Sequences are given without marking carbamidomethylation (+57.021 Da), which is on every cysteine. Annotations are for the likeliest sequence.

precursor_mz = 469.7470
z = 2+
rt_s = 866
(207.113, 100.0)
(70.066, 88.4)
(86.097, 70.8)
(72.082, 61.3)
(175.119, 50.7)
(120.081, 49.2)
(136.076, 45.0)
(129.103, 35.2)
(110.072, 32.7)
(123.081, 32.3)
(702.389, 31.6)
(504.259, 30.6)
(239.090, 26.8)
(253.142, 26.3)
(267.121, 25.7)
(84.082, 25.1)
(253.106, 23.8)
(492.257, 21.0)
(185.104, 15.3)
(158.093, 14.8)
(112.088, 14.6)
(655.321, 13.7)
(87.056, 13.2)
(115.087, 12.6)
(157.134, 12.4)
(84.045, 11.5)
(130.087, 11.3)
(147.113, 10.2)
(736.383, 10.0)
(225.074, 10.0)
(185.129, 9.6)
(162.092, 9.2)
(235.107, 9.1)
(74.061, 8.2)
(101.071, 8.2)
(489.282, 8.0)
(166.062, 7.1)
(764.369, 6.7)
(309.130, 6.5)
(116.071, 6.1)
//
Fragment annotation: y1 +R 175.119 | y4 +GPY 492.257 | y5 +Y 655.321 | b1 +(fo)-R 185.104 | b4 +VYG 504.259 | b6 +PY 764.369 | y1-NH3 158.093 | a6 736.383 | imm P 70.066 | imm V 72.082 | imm R-NH3 112.088 | imm Y 136.076
Best hit: (fo)-RVYGPYR
Assignment confidence: more likely than not, 80%
Other contenders: another sequence or form - less likely, 20%

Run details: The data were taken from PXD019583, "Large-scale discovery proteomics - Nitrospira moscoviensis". Taxonomy: Nitrospira moscoviensis. Protein cleavage by trypsin. Instrument = Q Exactive.